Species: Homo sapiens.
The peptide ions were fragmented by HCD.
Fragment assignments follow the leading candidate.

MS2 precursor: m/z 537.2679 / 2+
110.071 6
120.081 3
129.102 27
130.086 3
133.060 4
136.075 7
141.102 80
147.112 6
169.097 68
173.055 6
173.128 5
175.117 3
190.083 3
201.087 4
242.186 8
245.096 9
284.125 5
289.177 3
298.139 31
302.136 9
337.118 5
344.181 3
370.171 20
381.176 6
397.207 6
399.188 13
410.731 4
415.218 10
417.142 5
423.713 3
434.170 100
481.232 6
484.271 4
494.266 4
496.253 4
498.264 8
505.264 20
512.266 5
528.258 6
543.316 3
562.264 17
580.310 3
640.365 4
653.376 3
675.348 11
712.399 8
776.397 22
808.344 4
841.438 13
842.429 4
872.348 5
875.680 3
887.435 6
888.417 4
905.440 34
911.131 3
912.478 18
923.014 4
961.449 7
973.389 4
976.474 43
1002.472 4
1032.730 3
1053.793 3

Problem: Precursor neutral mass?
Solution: 1072.521 Da. Working: subtract the proton mass 1.00728 from the m/z, then multiply by 2.

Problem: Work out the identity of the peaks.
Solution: y1 +N at 133.060 | y2 +G at 190.083 | y3 +M[Oxidation] at 337.118 | y4 +P at 434.170 | y5 +K at 562.264 | y6 +L at 675.348 | y7 +T at 776.397 | y8 +E at 905.440 | y9 +A at 976.474 | b2 +PA at 169.097 | b3 +E at 298.139 | b4 +T at 399.188 | b5 +L at 512.266 | b6 +K at 640.365 | y2-NH3 at 173.055 | y4-CH4SO at 370.171 | y4-NH3 at 417.142 | y5-CH4SO at 498.264 | y7-CH4SO at 712.399 | y8-CH4SO at 841.438 | y8-H2O at 887.435 | y8-NH3 at 888.417 | y9-CH4SO at 912.478 | b4-H2O at 381.176 | b5-H2O at 494.266 | a2 at 141.102 | precursor-H2O 2+ at 528.258 | int(AE) at 201.087 | int(LK) at 242.186 | int(PM[Oxidation]) at 245.096 | int(AET-H2O) at 284.125 | int(AET) at 302.136 | int(ETL) at 344.181 | int(AETL) at 415.218

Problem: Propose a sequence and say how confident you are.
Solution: PAETLKPM[Oxidation]GN
Certainty: 99%

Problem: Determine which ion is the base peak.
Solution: m/z 434.170 is assigned as y4, that is, the last 4 residues (PMGN), charge 1+.

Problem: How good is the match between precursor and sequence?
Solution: Calculated m/z: 537.2684; error: -1.0 ppm.